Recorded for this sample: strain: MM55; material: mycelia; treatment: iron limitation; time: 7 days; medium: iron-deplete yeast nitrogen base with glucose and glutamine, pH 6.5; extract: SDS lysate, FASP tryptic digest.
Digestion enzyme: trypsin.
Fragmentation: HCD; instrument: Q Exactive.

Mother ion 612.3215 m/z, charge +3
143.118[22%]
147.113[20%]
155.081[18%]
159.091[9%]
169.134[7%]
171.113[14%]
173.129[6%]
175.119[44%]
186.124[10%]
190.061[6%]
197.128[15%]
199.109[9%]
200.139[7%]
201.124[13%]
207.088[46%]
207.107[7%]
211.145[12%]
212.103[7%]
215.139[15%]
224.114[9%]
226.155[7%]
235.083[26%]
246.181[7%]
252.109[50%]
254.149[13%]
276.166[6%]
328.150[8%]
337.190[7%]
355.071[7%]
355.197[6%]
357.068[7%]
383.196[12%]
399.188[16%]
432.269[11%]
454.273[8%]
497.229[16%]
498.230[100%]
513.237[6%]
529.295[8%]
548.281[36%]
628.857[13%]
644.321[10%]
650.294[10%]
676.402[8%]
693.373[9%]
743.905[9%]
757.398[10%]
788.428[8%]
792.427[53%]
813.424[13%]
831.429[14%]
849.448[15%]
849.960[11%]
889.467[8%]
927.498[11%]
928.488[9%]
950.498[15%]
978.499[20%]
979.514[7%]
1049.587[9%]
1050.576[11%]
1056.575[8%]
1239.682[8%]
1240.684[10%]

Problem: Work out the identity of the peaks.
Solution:
175.119 y1
224.114 a2
235.083 b2-NH3
252.109 b2
328.150 int(PTE)
399.188 int(PTEA)
432.269 y3
628.857 y11++
644.321 y5-NH3
650.294 b6
693.373 y12++
743.905 y13++
757.398 y6-NH3
792.427 y14++
849.448 y15++
927.498 y8-NH3
1239.682 y11-NH3
1240.684 y11-NH3 iso1

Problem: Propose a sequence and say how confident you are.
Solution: HNPTEALQGLLNDTRR
Confidence: 0.99
Next best: -

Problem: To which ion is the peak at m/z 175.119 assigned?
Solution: m/z 175.119 is labelled y1, which refers to the last residue (R), charge 1+.

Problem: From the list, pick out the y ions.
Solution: y1, y3, y11, y12, y13, y14 and y15.

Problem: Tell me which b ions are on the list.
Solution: b2 and b6.